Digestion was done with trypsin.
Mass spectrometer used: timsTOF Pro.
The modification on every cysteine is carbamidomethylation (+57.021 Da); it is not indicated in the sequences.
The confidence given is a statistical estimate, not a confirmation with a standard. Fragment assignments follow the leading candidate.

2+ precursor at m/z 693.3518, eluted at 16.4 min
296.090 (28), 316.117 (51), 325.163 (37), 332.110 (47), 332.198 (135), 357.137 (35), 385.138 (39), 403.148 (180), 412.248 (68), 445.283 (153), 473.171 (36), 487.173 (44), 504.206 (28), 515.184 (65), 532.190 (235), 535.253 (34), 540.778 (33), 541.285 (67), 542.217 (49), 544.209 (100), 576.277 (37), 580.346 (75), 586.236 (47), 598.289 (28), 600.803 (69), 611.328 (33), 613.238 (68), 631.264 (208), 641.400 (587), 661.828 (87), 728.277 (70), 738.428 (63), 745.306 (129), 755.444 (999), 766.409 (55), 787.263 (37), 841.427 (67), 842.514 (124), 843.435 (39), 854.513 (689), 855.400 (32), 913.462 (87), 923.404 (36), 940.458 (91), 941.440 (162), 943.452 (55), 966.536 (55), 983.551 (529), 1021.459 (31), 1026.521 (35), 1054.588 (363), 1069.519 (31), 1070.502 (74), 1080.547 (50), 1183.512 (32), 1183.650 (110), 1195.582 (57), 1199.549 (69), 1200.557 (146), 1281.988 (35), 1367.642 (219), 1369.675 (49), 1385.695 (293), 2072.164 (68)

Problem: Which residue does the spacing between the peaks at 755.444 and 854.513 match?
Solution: The two peaks differ by 99.069; this matches valine (V), residue mass 99.068.

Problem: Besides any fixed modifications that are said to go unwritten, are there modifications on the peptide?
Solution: No reportable modification.

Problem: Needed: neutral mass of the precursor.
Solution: Neutral mass = 2 × (m/z − 1.00728) = 1384.689 Da.

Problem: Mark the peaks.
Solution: 332.198 = y3, 445.283 = y4, 641.400 = y6, 755.444 = y7, 854.513 = y8, 983.551 = y9, 1054.588 = y10, 1183.650 = y11, 332.110 = b3, 403.148 = b4, 532.190 = b5, 631.264 = b6, 745.306 = b7, 738.428 = y7-17, 966.536 = y9-17, 385.138 = b4-18, 613.238 = b6-18, 728.277 = b7-17, 923.404 = b9-18, 1385.695 = parent, 316.117 = DEA internal

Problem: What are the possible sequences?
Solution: SDEAEVNPVIGQK
Confidence in the match: 99%

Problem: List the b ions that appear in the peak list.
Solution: b3, b4, b5, b6 and b7.

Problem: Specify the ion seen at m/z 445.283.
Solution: Peak m/z 445.283 -> y4: the last 4 residues (IGQK), charge 1+.